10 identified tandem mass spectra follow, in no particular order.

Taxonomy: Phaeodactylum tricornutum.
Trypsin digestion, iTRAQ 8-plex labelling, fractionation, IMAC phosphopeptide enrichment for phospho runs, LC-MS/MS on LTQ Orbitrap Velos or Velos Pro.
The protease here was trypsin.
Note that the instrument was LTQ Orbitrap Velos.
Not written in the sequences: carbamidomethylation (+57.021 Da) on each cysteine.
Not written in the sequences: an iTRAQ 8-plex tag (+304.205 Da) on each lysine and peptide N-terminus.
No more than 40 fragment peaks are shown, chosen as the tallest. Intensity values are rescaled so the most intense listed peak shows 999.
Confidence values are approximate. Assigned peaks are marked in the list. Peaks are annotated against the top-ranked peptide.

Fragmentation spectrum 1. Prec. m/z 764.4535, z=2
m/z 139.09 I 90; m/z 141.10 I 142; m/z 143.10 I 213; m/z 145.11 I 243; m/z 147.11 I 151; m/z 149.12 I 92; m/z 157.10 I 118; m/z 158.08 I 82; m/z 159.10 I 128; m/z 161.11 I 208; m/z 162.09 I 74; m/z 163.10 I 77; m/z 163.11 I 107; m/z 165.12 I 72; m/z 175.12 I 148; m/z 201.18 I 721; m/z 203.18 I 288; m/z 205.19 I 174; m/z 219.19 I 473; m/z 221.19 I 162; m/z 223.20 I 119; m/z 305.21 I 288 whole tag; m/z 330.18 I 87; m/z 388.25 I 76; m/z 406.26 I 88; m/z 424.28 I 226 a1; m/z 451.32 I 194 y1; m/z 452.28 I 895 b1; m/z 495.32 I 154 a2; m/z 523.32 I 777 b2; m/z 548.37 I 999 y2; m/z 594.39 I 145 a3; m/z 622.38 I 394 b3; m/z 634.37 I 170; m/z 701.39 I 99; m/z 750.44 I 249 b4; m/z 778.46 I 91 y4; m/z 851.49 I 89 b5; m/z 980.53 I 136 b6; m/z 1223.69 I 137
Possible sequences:
  FAVQTEPK | secure
Calculated monoisotopic mass: 1526.8918 Da
Matched intensity: 51%
Backbone bonds with an ion: 7 of 7
Taxon: Phaeodactylum tricornutum

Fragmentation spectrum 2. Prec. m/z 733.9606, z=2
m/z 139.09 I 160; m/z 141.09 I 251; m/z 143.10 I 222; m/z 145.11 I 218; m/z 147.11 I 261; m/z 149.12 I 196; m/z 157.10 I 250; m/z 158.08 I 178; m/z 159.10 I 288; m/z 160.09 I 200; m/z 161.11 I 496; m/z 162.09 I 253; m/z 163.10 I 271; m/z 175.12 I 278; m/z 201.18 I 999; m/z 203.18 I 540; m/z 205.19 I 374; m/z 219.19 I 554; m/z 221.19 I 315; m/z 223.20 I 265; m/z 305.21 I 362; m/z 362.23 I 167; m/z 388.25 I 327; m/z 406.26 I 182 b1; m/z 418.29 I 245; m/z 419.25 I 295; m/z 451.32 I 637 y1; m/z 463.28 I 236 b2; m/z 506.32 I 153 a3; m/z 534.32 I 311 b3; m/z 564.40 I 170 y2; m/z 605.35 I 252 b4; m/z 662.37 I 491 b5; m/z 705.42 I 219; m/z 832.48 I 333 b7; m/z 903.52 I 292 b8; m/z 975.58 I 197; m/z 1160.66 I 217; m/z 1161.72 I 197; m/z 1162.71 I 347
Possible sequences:
  TGAAGAVALK | secure
Calculated monoisotopic mass: 1465.9078 Da
Matched intensity: 25%
Backbone bonds with an ion: 8 of 9
Taxon: Phaeodactylum tricornutum

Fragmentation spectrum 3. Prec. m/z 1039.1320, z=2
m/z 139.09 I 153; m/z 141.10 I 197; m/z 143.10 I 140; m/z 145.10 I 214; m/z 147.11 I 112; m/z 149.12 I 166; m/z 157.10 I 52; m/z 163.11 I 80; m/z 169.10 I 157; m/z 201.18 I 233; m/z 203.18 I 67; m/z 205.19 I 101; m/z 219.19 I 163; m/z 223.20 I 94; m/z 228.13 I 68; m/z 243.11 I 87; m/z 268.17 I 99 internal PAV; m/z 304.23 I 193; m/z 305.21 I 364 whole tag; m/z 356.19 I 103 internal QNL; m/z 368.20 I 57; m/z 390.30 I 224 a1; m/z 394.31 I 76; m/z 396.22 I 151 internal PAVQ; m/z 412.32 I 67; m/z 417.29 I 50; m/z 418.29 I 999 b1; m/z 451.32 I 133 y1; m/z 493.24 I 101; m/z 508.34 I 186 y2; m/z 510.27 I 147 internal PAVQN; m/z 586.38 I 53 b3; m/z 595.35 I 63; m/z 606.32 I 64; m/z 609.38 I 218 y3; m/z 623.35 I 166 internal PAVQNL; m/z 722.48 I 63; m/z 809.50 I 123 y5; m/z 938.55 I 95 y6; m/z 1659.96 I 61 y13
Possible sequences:
  IPAVQNLVESLTGK | secure
Calculated monoisotopic mass: 2076.2404 Da
Matched intensity: 53%
Backbone bonds with an ion: 7 of 13
Taxon: Phaeodactylum tricornutum

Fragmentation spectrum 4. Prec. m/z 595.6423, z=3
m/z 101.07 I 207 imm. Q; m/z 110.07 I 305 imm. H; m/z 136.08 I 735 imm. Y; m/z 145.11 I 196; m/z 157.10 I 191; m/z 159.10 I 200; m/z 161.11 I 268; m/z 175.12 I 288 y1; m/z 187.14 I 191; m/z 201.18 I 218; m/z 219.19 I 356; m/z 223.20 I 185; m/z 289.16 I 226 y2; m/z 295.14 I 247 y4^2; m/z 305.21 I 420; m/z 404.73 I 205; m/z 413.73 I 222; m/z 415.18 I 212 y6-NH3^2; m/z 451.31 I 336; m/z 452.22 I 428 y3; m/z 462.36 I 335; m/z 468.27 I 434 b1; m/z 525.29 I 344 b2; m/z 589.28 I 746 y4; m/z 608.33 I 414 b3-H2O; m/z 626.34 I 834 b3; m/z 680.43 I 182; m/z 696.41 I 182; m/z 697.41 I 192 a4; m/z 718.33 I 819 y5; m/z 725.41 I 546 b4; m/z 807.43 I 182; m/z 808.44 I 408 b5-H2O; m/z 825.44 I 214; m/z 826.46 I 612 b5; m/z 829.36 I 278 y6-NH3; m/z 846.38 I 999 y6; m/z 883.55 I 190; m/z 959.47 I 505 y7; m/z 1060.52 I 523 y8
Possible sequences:
  YGTVTLQEHYNR | secure
Calculated monoisotopic mass: 1783.9160 Da
Matched intensity: 71%
Backbone bonds with an ion: 11 of 11
Taxon: Phaeodactylum tricornutum

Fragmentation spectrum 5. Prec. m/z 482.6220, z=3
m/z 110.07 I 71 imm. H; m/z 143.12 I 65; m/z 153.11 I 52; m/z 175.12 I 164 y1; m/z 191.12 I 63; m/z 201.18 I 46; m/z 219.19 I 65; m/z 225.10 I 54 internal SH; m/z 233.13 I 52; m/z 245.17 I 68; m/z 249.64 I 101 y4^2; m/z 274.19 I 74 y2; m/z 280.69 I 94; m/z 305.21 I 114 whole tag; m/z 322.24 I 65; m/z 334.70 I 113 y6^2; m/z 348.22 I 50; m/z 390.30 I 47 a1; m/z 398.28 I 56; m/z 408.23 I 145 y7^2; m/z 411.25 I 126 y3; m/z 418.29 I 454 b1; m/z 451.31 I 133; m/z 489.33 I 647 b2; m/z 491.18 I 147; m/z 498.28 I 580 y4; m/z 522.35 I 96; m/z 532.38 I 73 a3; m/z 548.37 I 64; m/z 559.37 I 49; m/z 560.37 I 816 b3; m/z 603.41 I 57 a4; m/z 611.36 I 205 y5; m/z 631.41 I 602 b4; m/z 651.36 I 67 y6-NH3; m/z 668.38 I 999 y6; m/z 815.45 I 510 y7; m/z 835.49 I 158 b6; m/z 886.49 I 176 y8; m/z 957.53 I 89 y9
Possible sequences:
  LAAAFGISHVR | secure
Calculated monoisotopic mass: 1444.8457 Da
Matched intensity: 85%
Backbone bonds with an ion: 10 of 10
Taxon: Phaeodactylum tricornutum

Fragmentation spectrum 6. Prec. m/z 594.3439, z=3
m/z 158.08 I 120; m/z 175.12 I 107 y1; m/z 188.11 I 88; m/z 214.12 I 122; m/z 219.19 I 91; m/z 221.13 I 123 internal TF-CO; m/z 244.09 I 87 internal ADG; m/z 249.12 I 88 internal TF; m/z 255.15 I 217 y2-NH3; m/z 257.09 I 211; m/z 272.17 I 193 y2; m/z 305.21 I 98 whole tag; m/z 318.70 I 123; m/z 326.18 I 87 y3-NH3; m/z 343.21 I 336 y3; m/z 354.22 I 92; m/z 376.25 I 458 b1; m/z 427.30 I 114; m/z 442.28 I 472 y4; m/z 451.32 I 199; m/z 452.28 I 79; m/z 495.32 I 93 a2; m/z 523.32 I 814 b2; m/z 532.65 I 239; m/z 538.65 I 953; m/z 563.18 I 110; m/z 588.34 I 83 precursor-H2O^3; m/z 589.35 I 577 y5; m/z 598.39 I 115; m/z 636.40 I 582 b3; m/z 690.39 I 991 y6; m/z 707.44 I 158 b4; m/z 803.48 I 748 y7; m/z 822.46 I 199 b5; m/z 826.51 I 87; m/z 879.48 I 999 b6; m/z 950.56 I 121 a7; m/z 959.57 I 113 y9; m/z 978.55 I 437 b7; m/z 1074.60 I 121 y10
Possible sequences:
  AFLADGVLTFVAPR | secure
Calculated monoisotopic mass: 1780.0190 Da
Matched intensity: 75%
Backbone bonds with an ion: 13 of 13
Taxon: Phaeodactylum tricornutum

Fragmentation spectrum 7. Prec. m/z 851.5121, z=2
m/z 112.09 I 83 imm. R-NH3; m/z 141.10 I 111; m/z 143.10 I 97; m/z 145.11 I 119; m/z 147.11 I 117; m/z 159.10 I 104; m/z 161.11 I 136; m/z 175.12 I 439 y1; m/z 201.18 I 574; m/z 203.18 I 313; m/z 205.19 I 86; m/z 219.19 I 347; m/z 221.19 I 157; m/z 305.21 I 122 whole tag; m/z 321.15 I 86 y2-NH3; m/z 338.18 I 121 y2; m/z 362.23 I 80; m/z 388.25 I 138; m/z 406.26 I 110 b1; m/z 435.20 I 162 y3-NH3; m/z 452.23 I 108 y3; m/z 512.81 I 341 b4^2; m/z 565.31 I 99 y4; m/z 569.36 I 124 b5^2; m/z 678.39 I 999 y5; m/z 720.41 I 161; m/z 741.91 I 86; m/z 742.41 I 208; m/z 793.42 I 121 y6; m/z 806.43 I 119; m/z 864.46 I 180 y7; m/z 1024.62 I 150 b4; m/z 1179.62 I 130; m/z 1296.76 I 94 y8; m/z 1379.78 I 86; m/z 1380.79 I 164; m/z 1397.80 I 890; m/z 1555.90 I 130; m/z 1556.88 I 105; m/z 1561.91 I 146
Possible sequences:
  TKADLINYR | secure
Calculated monoisotopic mass: 1701.0035 Da
Matched intensity: 42%
Backbone bonds with an ion: 8 of 8
Taxon: Phaeodactylum tricornutum

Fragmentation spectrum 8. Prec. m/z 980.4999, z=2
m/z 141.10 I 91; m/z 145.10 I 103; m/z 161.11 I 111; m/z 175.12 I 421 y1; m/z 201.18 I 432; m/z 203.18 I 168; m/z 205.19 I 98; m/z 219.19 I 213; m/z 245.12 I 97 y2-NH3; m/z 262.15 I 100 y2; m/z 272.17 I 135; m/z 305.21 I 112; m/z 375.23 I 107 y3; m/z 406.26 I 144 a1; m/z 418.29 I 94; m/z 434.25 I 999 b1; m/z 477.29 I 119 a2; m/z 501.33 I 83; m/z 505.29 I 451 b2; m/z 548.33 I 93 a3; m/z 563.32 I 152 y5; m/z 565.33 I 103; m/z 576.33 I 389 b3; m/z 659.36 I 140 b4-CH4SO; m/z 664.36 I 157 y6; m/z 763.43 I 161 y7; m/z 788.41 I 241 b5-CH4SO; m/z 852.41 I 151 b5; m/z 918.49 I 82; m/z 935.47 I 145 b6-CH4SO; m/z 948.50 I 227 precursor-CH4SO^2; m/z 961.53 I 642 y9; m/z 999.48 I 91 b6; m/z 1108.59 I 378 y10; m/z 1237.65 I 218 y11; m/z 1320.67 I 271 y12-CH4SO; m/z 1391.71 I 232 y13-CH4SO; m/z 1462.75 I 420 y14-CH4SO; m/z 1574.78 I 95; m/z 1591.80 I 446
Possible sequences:
  EAAM[Oxidation]EFPTVTSTISR | secure
Calculated monoisotopic mass: 1958.9926 Da
Matched intensity: 73%
Backbone bonds with an ion: 12 of 14
Taxon: Phaeodactylum tricornutum

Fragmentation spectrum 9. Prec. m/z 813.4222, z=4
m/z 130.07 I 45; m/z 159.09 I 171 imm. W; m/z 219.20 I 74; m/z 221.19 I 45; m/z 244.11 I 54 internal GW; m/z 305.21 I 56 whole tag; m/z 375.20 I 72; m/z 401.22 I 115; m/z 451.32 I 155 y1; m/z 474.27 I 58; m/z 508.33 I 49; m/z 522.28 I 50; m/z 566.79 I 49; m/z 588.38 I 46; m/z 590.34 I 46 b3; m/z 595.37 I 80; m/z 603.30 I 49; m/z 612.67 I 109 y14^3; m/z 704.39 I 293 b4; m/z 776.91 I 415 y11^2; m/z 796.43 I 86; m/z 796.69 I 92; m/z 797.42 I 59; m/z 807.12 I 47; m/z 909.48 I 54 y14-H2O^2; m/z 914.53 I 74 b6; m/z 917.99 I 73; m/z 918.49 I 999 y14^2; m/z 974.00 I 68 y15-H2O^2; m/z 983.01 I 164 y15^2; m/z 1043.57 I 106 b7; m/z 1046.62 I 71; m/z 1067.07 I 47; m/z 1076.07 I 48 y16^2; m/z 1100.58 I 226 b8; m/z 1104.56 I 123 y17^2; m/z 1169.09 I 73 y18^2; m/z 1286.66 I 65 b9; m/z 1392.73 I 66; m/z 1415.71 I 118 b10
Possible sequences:
  EGVNPLEGWEPSVPEGERFDLGTK | probable
Calculated monoisotopic mass: 3249.6767 Da
Matched intensity: 73%
Backbone bonds with an ion: 9 of 23
Taxon: Phaeodactylum tricornutum

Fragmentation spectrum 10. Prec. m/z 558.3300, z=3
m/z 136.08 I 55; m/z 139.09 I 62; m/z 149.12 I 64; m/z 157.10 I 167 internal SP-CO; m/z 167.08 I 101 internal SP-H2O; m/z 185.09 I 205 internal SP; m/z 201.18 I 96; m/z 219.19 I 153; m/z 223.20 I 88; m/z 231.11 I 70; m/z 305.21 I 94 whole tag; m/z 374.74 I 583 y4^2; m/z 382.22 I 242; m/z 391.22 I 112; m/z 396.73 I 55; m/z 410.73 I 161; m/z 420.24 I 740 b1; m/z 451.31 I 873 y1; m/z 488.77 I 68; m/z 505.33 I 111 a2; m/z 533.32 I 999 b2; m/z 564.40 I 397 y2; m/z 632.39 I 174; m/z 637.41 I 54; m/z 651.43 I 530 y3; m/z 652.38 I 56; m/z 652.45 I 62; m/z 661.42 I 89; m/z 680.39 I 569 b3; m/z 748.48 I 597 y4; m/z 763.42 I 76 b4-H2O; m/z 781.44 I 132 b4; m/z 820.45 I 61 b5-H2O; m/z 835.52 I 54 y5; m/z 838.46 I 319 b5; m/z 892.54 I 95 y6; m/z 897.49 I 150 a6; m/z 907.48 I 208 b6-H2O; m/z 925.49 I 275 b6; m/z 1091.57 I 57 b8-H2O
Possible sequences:
  DIFTGSPSLK | secure
Calculated monoisotopic mass: 1671.9657 Da
Matched intensity: 82%
Backbone bonds with an ion: 9 of 9
Taxon: Phaeodactylum tricornutum